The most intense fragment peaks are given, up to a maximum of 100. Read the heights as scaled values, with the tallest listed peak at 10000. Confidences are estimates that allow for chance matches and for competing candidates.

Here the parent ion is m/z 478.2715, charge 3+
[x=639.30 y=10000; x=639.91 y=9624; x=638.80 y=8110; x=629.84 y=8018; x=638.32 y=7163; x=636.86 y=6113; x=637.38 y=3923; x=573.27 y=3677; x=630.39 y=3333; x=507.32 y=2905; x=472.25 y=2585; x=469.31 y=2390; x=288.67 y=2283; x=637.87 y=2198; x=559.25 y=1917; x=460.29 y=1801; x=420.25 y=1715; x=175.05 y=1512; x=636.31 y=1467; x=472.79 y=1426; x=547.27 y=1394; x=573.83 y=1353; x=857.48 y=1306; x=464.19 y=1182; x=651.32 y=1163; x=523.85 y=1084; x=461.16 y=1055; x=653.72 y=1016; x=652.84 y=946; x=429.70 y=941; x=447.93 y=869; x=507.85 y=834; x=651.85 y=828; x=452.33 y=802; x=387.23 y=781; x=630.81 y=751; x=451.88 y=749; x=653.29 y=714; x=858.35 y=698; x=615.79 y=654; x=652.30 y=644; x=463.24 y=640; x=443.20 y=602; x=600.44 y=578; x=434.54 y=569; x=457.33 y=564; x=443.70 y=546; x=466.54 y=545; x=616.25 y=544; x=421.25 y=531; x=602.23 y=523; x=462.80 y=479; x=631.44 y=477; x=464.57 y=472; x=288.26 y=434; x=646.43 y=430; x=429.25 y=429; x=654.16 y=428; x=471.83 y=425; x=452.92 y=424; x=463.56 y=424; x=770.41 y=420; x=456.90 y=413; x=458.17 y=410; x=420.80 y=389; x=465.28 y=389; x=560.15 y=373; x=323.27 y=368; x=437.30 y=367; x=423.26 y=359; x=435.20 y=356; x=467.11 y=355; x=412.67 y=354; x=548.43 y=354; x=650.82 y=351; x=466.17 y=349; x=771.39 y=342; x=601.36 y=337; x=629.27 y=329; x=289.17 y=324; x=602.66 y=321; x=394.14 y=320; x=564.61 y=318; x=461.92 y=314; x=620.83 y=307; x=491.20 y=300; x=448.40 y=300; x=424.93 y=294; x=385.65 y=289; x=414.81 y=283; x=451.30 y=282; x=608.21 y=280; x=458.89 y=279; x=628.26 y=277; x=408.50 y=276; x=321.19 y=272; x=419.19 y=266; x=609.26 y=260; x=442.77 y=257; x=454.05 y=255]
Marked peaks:
m/z 175.05: y1
m/z 288.26: y2
m/z 288.67: b2(2+)
m/z 387.23: y3
m/z 420.25: b1
m/z 429.70: y7(2+)
m/z 472.25: parent-H2O(3+)
m/z 507.32: y8(2+)
m/z 523.85: b6(2+)
m/z 547.27: y4
m/z 559.25: b2-NH3
m/z 560.15: b2-NH3 13C
m/z 573.27: b7(2+)
m/z 629.84: b8(2+)
m/z 646.43: y5
m/z 857.48: y7
m/z 858.35: y7 13C
Possible sequences:
1. [TMTpro]-DRPNVC[Carbamidomethyl]VLR (confident)
Modifications: a TMTpro tag on the N-terminus and carbamidomethylation on C6; Monoisotopic mass: 1431.7941 Da; Error: -1.0 ppm; Matched intensity: 26%; Cleavages seen: 7 of 8; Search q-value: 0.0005; Protein's organism: Streptomyces formicae; Stretches of unproven order: P3-N4

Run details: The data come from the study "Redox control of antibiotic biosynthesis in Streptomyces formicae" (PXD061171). Species of origin: Streptomyces formicae. The sample: material: whole-cell biomass; medium: SFM agar; time: 5 days growth. The digestion used trypsin. Acquired on Orbitrap Eclipse with CID. The fragment scans are low resolution (about ±0.5 m/z).